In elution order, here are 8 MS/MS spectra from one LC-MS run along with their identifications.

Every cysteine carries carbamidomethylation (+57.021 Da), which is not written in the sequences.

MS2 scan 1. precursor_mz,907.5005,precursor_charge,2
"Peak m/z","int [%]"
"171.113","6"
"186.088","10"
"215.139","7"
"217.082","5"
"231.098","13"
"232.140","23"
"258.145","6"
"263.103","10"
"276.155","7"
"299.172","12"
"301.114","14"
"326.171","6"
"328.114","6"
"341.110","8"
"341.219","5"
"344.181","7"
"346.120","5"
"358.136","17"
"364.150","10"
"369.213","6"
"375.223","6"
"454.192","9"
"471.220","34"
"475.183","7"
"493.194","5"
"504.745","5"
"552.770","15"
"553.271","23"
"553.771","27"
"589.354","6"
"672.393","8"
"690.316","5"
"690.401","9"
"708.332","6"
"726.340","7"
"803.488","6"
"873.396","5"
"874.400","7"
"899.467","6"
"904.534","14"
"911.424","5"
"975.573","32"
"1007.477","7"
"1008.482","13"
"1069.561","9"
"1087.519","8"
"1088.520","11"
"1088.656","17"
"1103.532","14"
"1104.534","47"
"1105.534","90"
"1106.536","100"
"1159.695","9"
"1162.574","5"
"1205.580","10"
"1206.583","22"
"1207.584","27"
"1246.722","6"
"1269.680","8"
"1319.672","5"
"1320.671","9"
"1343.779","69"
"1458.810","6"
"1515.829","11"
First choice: IGQGDPSAIATLTTLVEK - 0.99
Calculated monoisotopic mass: 1812.9833 Da
Matched intensity: 35%
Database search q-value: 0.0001
Marked peaks: 171.11 -> b2 | 258.15 -> y2-H2O | 276.16 -> y2 | 299.17 -> b3 | 301.11 -> internal-QGD | 358.14 -> internal-GQGD | 369.21 -> internal-PSAI | 375.22 -> y3 | 454.19 -> b5-NH3 | 471.22 -> b5 | 589.35 -> y5 | 672.39 -> y13²⁺ | 690.40 -> y6 | 708.33 -> b8-H2O | 726.34 -> b8 | 803.49 -> y7 | 904.53 -> y8 | 975.57 -> y9 | 1088.66 -> y10 | 1159.70 -> y11 | 1246.72 -> y12 | 1343.78 -> y13 | 1458.81 -> y14 | 1515.83 -> y15

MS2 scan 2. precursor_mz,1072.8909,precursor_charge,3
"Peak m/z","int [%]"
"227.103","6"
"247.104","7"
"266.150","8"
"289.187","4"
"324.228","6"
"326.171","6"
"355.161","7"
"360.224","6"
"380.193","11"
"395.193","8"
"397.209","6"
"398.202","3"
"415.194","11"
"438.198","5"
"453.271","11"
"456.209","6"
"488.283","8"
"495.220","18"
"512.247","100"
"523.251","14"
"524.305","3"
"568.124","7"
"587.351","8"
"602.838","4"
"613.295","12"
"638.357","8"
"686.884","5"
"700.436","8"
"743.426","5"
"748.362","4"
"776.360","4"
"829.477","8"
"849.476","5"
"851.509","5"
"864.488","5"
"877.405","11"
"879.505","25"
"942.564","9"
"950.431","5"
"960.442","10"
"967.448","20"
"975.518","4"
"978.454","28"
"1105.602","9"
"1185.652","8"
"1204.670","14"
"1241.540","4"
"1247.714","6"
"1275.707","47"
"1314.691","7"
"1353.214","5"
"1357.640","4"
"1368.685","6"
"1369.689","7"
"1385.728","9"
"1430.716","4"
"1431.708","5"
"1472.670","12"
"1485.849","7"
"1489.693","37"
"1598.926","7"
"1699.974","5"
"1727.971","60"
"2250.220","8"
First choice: GVLDRPAGIPEVAPILEPPAEGAPGAETPPANN - 0.90
Calculated monoisotopic mass: 3215.6463 Da
Matched intensity: 74%
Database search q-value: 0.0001
Marked peaks: 227.10 -> internal-PE | 247.10 -> y2 | 266.15 -> internal-PPA | 324.23 -> internal-PIL | 326.17 -> internal-PEV | 355.16 -> internal-PAEG | 380.19 -> internal-PPAN | 395.19 -> internal-EPPA | 397.21 -> internal-GIPE | 415.19 -> y4 | 453.27 -> internal-PILE | 456.21 -> internal-PGAET | 495.22 -> y5-NH3 | 512.25 -> y5 | 523.25 -> internal-PPAEGA | 602.84 -> b12²⁺ | 613.30 -> y6 | 638.36 -> b6 | 686.88 -> b14²⁺ | 743.43 -> b15²⁺ | 851.51 -> a9 | 864.49 -> b17²⁺ | 879.51 -> b9 | 950.43 -> y10-NH3 | 967.45 -> y10 | 1105.60 -> b11 | 1204.67 -> b12 | 1247.71 -> a13 | 1275.71 -> b13 | 1353.21 -> b28²⁺ | 1472.67 -> y16-NH3 | 1485.85 -> b15 | 1489.69 -> y16 | 1598.93 -> b16 | 1699.97 -> a17 | 1727.97 -> b17 | 2250.22 -> b23

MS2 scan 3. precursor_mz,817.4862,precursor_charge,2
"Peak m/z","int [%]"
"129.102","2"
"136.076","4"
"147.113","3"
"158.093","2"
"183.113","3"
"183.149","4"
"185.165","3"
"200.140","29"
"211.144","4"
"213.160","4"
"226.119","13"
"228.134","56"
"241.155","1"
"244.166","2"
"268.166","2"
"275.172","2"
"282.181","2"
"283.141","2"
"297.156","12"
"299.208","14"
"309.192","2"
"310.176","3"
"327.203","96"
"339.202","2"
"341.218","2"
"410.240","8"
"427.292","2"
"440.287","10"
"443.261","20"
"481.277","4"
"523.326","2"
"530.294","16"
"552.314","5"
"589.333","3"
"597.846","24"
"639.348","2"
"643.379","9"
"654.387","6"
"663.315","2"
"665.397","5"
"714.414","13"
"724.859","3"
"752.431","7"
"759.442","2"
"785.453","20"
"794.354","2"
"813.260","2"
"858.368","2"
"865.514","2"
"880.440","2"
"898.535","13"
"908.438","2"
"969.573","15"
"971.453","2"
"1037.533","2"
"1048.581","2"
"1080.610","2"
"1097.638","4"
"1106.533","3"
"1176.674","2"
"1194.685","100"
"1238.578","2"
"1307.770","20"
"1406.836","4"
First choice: NLVLPQALAALSPAGAK - 0.99
Calculated monoisotopic mass: 1632.9563 Da
Matched intensity: 89%
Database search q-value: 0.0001
Marked peaks: 129.10 -> y1-H2O | 147.11 -> y1 | 183.15 -> internal-LP-CO | 185.17 -> internal-LV-CO | 200.14 -> a2 | 211.14 -> internal-LP | 213.16 -> internal-LV | 226.12 -> internal-PQ | 228.13 -> b2 | 275.17 -> y3 | 297.16 -> internal-PQA | 299.21 -> a3 | 309.19 -> b3-H2O | 310.18 -> b3-NH3 | 327.20 -> b3 | 339.20 -> internal-LPQ | 410.24 -> internal-LPQA | 440.29 -> b4 | 443.26 -> y5 | 481.28 -> internal-PQALA | 530.29 -> y6 | 552.31 -> internal-PQALAA | 589.33 -> y13-NH3²⁺ | 597.85 -> y13²⁺ | 643.38 -> y7 | 654.39 -> y14²⁺ | 665.40 -> b6 | 714.41 -> y8 | 785.45 -> y9 | 898.54 -> y10 | 969.57 -> y11 | 1080.61 -> y12-NH3 | 1097.64 -> y12 | 1176.67 -> y13-H2O | 1194.69 -> y13 | 1307.77 -> y14 | 1406.84 -> y15

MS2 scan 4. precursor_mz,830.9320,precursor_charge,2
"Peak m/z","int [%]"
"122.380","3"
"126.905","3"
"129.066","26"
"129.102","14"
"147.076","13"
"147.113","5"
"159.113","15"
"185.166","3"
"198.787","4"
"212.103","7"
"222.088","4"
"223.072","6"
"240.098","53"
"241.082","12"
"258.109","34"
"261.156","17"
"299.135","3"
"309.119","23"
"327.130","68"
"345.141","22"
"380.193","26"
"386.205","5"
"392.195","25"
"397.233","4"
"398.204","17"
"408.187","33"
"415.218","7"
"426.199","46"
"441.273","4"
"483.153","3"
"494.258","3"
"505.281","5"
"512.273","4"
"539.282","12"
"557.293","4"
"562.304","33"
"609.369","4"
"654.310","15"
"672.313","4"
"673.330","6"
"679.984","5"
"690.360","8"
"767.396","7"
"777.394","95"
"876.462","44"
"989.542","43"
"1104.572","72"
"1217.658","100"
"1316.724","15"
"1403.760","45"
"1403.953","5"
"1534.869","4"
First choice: EQSVLDLVSQGLMNK - 0.99
Calculated monoisotopic mass: 1659.8502 Da
Matched intensity: 81%
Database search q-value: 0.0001
Marked peaks: 129.10 -> y1-H2O | 147.11 -> y1 | 240.10 -> b2-H2O | 241.08 -> b2-NH3 | 258.11 -> b2 | 261.16 -> y2 | 327.13 -> b3-H2O | 345.14 -> b3 | 380.19 -> y7-H2O²⁺ | 386.21 -> internal-SQGL | 392.20 -> y3 | 415.22 -> internal-SVLD | 426.20 -> b4-H2O | 441.27 -> internal-VLDL | 505.28 -> y4 | 539.28 -> b5-H2O | 557.29 -> b5 | 562.30 -> y5 | 654.31 -> b6-H2O | 673.33 -> y6-NH3 | 690.36 -> y6 | 767.40 -> b7-H2O | 777.39 -> y7 | 876.46 -> y8 | 989.54 -> y9 | 1104.57 -> y10 | 1217.66 -> y11 | 1316.72 -> y12 | 1403.76 -> y13

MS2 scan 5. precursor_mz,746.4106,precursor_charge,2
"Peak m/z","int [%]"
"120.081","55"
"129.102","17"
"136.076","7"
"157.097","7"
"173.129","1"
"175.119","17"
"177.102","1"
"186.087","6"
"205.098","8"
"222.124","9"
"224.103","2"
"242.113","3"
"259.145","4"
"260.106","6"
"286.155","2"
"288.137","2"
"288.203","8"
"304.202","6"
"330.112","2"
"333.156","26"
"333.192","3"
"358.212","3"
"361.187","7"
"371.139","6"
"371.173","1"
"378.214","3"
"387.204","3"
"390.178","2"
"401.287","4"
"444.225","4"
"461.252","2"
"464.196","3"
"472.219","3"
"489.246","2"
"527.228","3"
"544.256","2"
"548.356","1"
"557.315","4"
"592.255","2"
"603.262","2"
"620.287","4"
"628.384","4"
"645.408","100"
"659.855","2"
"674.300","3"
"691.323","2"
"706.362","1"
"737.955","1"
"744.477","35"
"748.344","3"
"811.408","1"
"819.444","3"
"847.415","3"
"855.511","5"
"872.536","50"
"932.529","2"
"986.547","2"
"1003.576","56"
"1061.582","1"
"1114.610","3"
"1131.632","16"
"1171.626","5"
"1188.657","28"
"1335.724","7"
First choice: GVFGQMQVPFLIR - 0.99
Calculated monoisotopic mass: 1490.8068 Da
Matched intensity: 86%
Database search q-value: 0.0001
Marked peaks: 120.08 -> immonium F | 129.10 -> a2 | 157.10 -> b2 | 175.12 -> y1 | 177.10 -> internal-FG-CO | 186.09 -> internal-GQ | 205.10 -> internal-FG | 260.11 -> internal-QM | 286.16 -> b3-H2O | 288.20 -> y2 | 333.16 -> internal-FGQ | 333.19 -> a4 | 358.21 -> internal-PFL | 361.19 -> b4 | 401.29 -> y3 | 461.25 -> a5 | 464.20 -> internal-FGQM | 472.22 -> b5-NH3 | 489.25 -> b5 | 548.36 -> y4 | 603.26 -> b6-NH3 | 620.29 -> b6 | 628.38 -> y5-NH3 | 645.41 -> y5 | 659.86 -> y11-NH3²⁺ | 744.48 -> y6 | 748.34 -> b7 | 847.42 -> b8 | 855.51 -> y7-NH3 | 872.54 -> y7 | 986.55 -> y8-NH3 | 1003.58 -> y8 | 1114.61 -> y9-NH3 | 1131.63 -> y9 | 1171.63 -> y10-NH3 | 1188.66 -> y10 | 1335.72 -> y11

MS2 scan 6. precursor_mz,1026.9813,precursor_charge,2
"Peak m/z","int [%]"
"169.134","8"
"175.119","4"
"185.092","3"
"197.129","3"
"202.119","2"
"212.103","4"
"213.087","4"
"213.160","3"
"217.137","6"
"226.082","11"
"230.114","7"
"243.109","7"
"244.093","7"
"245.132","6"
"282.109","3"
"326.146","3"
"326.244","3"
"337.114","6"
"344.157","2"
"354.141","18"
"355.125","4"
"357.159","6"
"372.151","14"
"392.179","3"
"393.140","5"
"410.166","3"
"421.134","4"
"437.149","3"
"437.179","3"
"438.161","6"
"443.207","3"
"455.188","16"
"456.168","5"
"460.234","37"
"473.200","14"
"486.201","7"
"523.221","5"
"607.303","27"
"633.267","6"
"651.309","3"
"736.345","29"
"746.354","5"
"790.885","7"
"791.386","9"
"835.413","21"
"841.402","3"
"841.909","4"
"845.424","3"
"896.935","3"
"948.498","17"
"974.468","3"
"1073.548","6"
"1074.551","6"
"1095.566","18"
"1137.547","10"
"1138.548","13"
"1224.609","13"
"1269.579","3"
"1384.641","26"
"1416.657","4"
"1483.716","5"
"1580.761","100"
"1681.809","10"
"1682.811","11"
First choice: ENQTPVCEFLVEFPGMR - 0.99
Calculated monoisotopic mass: 2051.9445 Da
Matched intensity: 81%
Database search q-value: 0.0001
Marked peaks: 169.13 -> internal-PV-CO | 175.12 -> y1 | 197.13 -> internal-PV | 202.12 -> internal-QT-CO | 212.10 -> internal-QT-H2O | 213.16 -> internal-LV | 226.08 -> b2-H2O | 230.11 -> internal-QT | 243.11 -> internal-NQ | 244.09 -> b2 | 344.16 -> a3 | 354.14 -> b3-H2O | 355.13 -> b3-NH3 | 357.16 -> internal-PVC | 372.15 -> b3 | 437.15 -> internal-CEF | 443.21 -> y4-NH3 | 455.19 -> b4-H2O | 456.17 -> b4-NH3 | 460.23 -> y4 | 473.20 -> b4 | 486.20 -> internal-PVCE | 607.30 -> y5 | 633.27 -> internal-PVCEF | 651.31 -> b6-H2O | 736.35 -> y6 | 746.35 -> internal-PVCEFL | 790.89 -> y13²⁺ | 791.39 -> y13²⁺ 13C | 835.41 -> y7 | 841.40 -> y14²⁺ | 841.91 -> y14²⁺ 13C | 948.50 -> y8 | 1095.57 -> y9 | 1224.61 -> y10 | 1384.64 -> y11 | 1483.72 -> y12 | 1580.76 -> y13 | 1681.81 -> y14 | 1682.81 -> y14 13C

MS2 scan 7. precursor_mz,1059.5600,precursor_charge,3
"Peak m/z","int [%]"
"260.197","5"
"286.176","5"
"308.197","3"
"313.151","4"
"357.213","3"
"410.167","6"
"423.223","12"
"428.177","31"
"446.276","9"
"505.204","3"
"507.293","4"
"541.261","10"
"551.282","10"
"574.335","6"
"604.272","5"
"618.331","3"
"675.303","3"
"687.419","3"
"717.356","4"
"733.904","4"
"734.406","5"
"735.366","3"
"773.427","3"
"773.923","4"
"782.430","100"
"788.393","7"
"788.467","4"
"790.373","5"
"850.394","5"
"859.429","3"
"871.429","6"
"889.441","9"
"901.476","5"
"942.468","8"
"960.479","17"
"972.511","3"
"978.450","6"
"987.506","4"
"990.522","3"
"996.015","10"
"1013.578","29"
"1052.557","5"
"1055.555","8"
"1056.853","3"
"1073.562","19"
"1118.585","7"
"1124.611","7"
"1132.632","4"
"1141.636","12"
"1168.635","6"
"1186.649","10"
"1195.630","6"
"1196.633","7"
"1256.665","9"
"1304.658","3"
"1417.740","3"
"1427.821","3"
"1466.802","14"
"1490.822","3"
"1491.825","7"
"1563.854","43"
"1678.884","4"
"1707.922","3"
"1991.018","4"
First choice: TAIAGGFGDVAILPNTDPPLDQPQTLQWLK - 0.99
Calculated monoisotopic mass: 3175.6554 Da
Matched intensity: 79%
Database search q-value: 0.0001
Marked peaks: 260.20 -> y2 | 286.18 -> b3 | 308.20 -> internal-PPL | 313.15 -> internal-PNT | 357.21 -> b4 | 423.22 -> internal-DPPL | 428.18 -> internal-PNTD | 446.28 -> y3 | 507.29 -> y8²⁺ | 551.28 -> internal-PPLDQ | 574.34 -> y4 | 687.42 -> y5 | 733.90 -> y12²⁺ | 734.41 -> y12²⁺ 13C | 773.43 -> y13-H2O²⁺ | 773.92 -> y13-NH3²⁺ | 782.43 -> y13²⁺ | 788.47 -> y6 | 790.37 -> b9 | 871.43 -> b10-H2O | 889.44 -> b10 | 942.47 -> b11-H2O | 960.48 -> b11 | 987.51 -> y17-NH3²⁺ | 996.02 -> y17²⁺ | 1013.58 -> y8 | 1052.56 -> y18²⁺ | 1055.56 -> b12-H2O | 1073.56 -> b12 | 1124.61 -> y9-NH3 | 1141.64 -> y9 | 1168.64 -> b13-H2O | 1186.65 -> b13 | 1256.67 -> y10 | 1466.80 -> y12 | 1563.85 -> y13 | 1678.88 -> y14 | 1991.02 -> y17

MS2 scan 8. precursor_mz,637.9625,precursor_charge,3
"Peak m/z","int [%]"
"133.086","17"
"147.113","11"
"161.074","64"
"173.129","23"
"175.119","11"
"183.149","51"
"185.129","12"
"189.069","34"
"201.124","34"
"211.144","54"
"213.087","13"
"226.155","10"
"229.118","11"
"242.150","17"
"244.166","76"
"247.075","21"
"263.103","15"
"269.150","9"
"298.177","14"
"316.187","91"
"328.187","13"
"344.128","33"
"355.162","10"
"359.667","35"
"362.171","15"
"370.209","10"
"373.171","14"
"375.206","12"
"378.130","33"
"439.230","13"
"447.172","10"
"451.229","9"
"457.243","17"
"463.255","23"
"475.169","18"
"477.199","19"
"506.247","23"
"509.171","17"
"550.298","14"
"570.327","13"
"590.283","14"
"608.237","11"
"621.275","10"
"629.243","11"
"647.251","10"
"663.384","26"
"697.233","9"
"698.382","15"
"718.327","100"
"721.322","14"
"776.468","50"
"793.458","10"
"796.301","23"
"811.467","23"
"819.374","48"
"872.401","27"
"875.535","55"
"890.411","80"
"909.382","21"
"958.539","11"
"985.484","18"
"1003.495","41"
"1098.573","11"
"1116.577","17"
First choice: GMMDFDVLIATPDMMPK - 0.99
Calculated monoisotopic mass: 1910.8650 Da
Matched intensity: 55%
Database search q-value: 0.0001
Marked peaks: 147.11 -> y1 | 161.07 -> a2 | 185.13 -> internal-IA | 189.07 -> b2 | 213.09 -> internal-PD | 226.16 -> y2-H2O | 244.17 -> y2 | 247.08 -> internal-MD | 263.10 -> internal-DF | 328.19 -> internal-DVL | 344.13 -> internal-PDM | 359.67 -> y6²⁺ | 362.17 -> internal-FDV | 375.21 -> y3 | 378.13 -> internal-DFD | 475.17 -> internal-PDMM | 477.20 -> internal-DFDV | 506.25 -> y4 | 509.17 -> internal-MDFD | 621.28 -> y5 | 697.23 -> b6 | 718.33 -> y6 | 796.30 -> b7 | 819.37 -> y7 | 872.40 -> y8-H2O | 890.41 -> y8 | 909.38 -> b8 | 985.48 -> y9-H2O | 1003.50 -> y9 | 1098.57 -> y10-H2O | 1116.58 -> y10

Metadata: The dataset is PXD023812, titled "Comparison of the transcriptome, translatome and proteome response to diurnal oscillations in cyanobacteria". The origin of the sample is Synechocystis sp. PCC 6803 substr. GT-I. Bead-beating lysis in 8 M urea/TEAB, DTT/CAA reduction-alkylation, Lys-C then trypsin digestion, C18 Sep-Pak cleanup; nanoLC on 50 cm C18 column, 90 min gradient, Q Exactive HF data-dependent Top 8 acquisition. The proteins had been digested by trypsin. The instrument was Q Exactive HF, and the fragmentation method was HCD.